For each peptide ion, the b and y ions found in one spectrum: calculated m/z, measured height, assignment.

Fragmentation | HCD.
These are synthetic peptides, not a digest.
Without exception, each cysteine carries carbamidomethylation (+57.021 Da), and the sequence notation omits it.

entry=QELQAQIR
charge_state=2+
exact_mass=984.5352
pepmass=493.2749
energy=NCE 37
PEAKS
    175.119/43 y1
    258.108/15 b2
    288.203/18 y2
    364.724/1 y6^2+
    371.193/8 b3
    416.262/25 y3
    487.299/100 y4
    570.288/1 b5
    615.357/82 y5
    728.441/86 y6
    811.431/1 b7
    857.484/15 y7

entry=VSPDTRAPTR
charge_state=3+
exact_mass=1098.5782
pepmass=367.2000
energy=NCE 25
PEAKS
    175.119/2 y1
    187.108/13 b2
    300.682/1 y5^2+
    351.206/59 y6^2+
    373.219/1 y3
    399.187/1 b4
    408.720/11 y7^2+
    444.257/1 y4
    457.246/100 y8^2+
    500.762/50 y9^2+

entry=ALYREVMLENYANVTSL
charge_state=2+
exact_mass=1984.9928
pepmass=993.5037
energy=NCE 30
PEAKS
    219.134/37 y2
    320.182/17 y3
    610.311/33 b10^2+
    633.336/21 b5
    691.842/52 b11^2+
    732.404/44 b6
    833.917/42 b14^2+
    863.444/58 b7
    976.528/81 b8
    1105.571/86 b9
    1219.614/100 b10
    1382.677/45 b11
    1453.714/57 b12
    1567.757/29 b13
    1638.816/20 y14

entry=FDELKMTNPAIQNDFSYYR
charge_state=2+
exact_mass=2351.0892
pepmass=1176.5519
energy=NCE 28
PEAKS
    175.119/12 y1
    263.103/15 b2
    338.182/7 y2
    392.145/44 b3
    501.246/6 y3
    505.229/35 b4
    588.278/12 y4
    633.324/14 b5
    735.346/35 y5
    764.365/40 b6
    850.373/8 y6
    865.412/28 b7
    924.441/35 y15^2+
    964.416/13 y7
    979.455/46 b8
    980.983/26 y16^2+
    1045.504/31 y17^2+
    1076.508/3 b9
    1092.474/47 y8
    1103.018/5 y18^2+
    1147.545/7 b10
    1205.559/14 y9
    1260.629/15 b11
    1276.596/6 y10
    1373.648/100 y11
    1388.688/2 b12
    1487.691/25 y12
    1588.739/20 y13
    1617.758/5 b14
    1719.780/13 y14

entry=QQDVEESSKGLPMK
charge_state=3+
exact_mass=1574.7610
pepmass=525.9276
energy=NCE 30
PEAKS
    147.113/57 y1
    257.124/8 b2
    278.153/13 y2
    337.207/6 y6^2+
    375.206/60 y3
    380.723/7 y7^2+
    424.239/31 y8^2+
    488.290/2 y4
    488.760/37 y9^2+
    516.236/2 b9^2+
    545.312/34 y5
    553.282/100 y10^2+
    602.816/34 y11^2+
    660.329/82 y12^2+
    673.407/11 y6
    715.335/5 b13^2+
    724.359/7 y13^2+
    760.439/10 y7
    847.471/23 y8
    976.513/16 y9
    1105.556/12 y10

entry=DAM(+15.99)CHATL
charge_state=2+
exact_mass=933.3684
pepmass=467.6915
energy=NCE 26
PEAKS
    132.102/92 y1
    187.071/59 b2
    233.150/29 y2
    316.102/19 b5^2+
    334.107/17 b3
    374.659/19 y6^2+
    402.144/55 b7^2+
    410.178/16 y7^2+
    601.276/24 y5
    631.196/12 b5
    702.233/45 b6
    748.312/100 y6
    803.281/32 b7
    819.349/49 y7

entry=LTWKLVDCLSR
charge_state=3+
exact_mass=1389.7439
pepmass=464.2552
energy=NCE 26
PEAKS
    175.119/4 y1
    215.139/33 b2
    262.151/20 y2
    268.136/3 y4^2+
    325.650/3 y5^2+
    371.237/1 b6^2+
    375.184/1 y6^2+
    375.235/20 y3
    428.750/1 b7^2+
    495.774/55 y8^2+
    508.765/1 b8^2+
    529.313/11 b4
    535.266/41 y4
    588.813/100 y9^2+
    639.337/90 y10^2+
    650.293/51 y5
    741.466/2 b6
    749.361/52 y6
    862.445/97 y7
    990.540/20 y8
    1016.523/2 b8

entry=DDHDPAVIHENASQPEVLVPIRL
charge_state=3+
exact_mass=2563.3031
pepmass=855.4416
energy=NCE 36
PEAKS
    288.203/4 y2
    368.120/50 b3
    401.287/2 y3
    483.147/97 b4
    498.340/61 y4
    500.728/11 b9^2+
    565.249/17 b10^2+
    580.200/3 b5
    597.408/28 y5
    622.271/18 b11^2+
    651.237/17 b6
    657.789/11 b12^2+
    701.305/9 b13^2+
    710.492/31 y6
    750.305/27 b7
    765.334/5 b14^2+
    809.561/30 y7
    851.468/6 y15^2+
    863.389/29 b8
    938.603/13 y8
    1000.448/4 b9
    1035.656/100 y9
    1041.589/5 y19^2+
    1129.491/2 b10
    1163.715/8 y10
    1250.747/14 y11
    1321.784/6 y12
    1435.827/7 y13
    1564.869/3 y14

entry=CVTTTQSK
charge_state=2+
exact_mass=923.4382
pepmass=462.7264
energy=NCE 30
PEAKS
    147.113/5 y1
    234.145/11 y2
    260.106/23 b2
    361.154/9 b3
    362.203/4 y3
    463.251/15 y4
    564.299/20 y5
    665.346/100 y6
    764.415/5 y7